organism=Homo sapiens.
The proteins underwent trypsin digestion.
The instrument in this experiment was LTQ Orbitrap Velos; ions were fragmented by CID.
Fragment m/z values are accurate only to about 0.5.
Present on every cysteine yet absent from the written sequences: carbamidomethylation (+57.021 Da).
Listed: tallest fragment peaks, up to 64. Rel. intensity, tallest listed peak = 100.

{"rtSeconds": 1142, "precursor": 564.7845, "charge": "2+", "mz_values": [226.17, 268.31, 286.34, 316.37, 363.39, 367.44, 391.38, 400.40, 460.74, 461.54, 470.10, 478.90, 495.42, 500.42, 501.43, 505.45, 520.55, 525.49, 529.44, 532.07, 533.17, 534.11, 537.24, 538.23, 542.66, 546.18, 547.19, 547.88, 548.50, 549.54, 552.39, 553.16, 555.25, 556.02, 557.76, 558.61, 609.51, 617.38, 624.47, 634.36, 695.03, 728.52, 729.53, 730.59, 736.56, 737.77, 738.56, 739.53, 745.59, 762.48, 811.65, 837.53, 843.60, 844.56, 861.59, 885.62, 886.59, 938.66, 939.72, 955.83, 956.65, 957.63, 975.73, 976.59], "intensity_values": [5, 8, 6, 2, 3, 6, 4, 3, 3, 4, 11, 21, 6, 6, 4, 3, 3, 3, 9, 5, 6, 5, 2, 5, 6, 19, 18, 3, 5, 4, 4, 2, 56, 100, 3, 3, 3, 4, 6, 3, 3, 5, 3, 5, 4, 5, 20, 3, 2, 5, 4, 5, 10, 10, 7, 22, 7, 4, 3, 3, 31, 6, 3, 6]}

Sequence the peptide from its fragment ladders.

The precursor ion at m/z 564.7845 carries charge 2+, so its neutral mass is 1127.554 Da.

y series from the C-terminal end, starting value H2O + H+ (19.018):
y? 268.31: +249.29 = a gap, left open
y? 367.44: +99.13 = V
y? 495.42: +127.98 = K/Q
y? 624.47: +129.05 = E
y? 738.56: +114.09 = N
y? 885.62: +147.06 = F
y? 956.65: +71.03 = A
Taking the last y ion from MH+ leaves 171.91 = a gap consistent with A + T, or D + G

b-ion ladder, read starting at the N-terminus, from a single proton (1.007):
b? 391.38: +390.37 = a gap, left open
b? 505.45: +114.07 = N
b? 634.36: +128.91 = E
b? 762.48: +128.12 = K/Q
b? 861.59: +99.11 = V
b? 976.59: +115.00 = D
Gap from the last b ion to MH+ - H2O: 133.96 = a gap, left open

These singly charged ions give only part of the sequence: <171.91>AFNE(K/Q)VD<133.96>.

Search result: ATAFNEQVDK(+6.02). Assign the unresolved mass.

171.91 = AT (calculated 172.085)
133.96 = K(+6.02) (calculated 134.115)
Its calculated mass is 1127.555 Da, and the precursor gives 1127.554.

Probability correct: 99%
Ion assignments: 268.31 [y2] | 363.39 [a4] | 367.44 [y3] | 391.38 [b4] | 470.10 [y8-H2O^2+] | 478.90 [y8^2+] | 495.42 [y4] | 505.45 [b5] | 529.44 [y9^2+] | 556.02 [p-H2O^2+] | 617.38 [b6-NH3] | 624.47 [y5] | 634.36 [b6] | 738.56 [y6] | 739.53 [y6 isotope] | 762.48 [b7] | 843.60 [b8-H2O] | 844.56 [b8-NH3] | 861.59 [b8] | 885.62 [y7] | 886.59 [y7 isotope] | 938.66 [y8-H2O] | 939.72 [y8-H2O isotope] | 956.65 [y8] | 957.63 [y8 isotope] | 976.59 [b9]